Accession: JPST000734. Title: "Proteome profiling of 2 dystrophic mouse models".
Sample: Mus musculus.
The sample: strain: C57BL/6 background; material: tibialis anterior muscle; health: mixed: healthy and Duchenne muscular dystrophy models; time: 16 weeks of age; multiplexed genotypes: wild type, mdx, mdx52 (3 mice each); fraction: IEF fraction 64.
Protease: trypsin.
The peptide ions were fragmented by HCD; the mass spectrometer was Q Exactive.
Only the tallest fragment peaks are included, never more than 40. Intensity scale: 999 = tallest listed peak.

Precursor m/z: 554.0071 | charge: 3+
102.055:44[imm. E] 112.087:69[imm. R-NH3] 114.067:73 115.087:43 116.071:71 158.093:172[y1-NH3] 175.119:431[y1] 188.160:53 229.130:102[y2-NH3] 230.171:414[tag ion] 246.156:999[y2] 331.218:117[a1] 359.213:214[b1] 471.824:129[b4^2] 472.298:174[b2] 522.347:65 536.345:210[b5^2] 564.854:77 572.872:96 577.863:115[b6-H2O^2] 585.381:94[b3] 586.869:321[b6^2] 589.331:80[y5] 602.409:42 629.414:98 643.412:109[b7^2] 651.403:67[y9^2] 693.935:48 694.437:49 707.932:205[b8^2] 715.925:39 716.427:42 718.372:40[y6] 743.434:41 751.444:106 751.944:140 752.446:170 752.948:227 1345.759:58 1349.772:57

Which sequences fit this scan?
1. [+229.1629]-ELLK[+229.1629]ETIEAR (99%)

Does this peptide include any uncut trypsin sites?
Missed after K4; count 1.